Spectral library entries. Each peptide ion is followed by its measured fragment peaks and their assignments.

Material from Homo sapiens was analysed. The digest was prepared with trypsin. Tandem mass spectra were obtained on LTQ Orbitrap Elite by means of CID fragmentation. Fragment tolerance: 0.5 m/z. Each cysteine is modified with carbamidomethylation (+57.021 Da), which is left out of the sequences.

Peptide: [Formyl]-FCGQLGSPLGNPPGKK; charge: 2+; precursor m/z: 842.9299
[283.13,22.9]
[302.15,19.0]
[336.09,26.4] (b2)
[380.30,25.8]
[392.13,21.4]
[503.22,42.5] (b4-H2O)
[508.33,25.0] (y5-H2O)
[521.13,19.9] (b4)
[526.32,99.0] (y5)
[527.31,18.2] (y5 isotope)
[634.37,54.9] (b5)
[675.56,22.7] (y14²⁺)
[691.38,15.8] (b6)
[697.42,40.8] (y7)
[747.06,22.4]
[760.36,17.1] (b7-H2O)
[762.64,13.8]
[778.40,27.6] (b7)
[796.96,22.3]
[810.53,14.1] (y8)
[811.45,22.4]
[857.73,23.6]
[890.63,13.9] (y9-NH3)
[904.88,13.1]
[907.57,100.0] (y9)
[908.57,41.3] (y9 isotope)
[958.68,13.2]
[972.52,14.2]
[994.59,34.3] (y10)
[995.66,21.1] (y10 isotope)
[1027.08,36.9]
[1047.54,17.6]
[1051.53,82.0] (y11)
[1052.63,38.2] (y11 isotope)
[1053.76,23.2]
[1099.07,17.7]
[1114.60,15.2]
[1164.80,19.2] (y12)
[1165.77,15.6] (y12 isotope)
[1296.62,15.8]
Match probability: 90%